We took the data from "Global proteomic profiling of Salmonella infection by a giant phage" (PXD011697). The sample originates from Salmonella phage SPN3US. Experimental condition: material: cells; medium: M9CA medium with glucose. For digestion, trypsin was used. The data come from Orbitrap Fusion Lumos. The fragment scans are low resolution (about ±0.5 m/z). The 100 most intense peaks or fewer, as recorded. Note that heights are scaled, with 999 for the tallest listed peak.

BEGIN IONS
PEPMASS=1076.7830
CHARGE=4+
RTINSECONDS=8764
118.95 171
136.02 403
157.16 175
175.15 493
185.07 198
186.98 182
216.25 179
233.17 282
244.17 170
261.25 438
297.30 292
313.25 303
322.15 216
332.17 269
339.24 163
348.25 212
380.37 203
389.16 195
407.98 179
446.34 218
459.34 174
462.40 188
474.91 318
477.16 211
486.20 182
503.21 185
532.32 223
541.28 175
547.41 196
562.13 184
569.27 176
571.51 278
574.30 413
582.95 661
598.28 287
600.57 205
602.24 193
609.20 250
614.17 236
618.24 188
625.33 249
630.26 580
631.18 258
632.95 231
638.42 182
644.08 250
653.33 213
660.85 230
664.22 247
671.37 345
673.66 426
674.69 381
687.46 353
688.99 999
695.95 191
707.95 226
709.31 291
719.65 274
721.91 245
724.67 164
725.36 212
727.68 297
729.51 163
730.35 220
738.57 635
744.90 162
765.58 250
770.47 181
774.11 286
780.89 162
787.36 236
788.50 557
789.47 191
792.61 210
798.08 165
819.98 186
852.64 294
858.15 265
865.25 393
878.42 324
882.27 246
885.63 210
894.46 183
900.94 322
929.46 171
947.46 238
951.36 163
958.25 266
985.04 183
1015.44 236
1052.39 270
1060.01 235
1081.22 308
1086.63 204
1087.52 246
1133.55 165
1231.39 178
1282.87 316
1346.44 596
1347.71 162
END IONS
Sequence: KLEEHGALANTIVVVATASESAALQYLAPYAGC(+57.02)AM(+31.99)GEYFR - very weak, 35%
Explained peaks:
| m/z | ion |
|---|---|
| 175.15 | y1 |
| 322.15 | y2 |
| 614.17 | y4 |
| 671.37 | y5 |
| 900.94 | y15²⁺ |
| 765.58 | b7 |
| 878.42 | b8 |
| 532.32 | b10²⁺ |
| 582.95 | b11²⁺ |
| 688.99 | b13²⁺ |
| 738.57 | b14²⁺ |
| 157.16 | y1-H2O |
| 653.33 | y5-H2O |
| 136.02 | Imm-Y |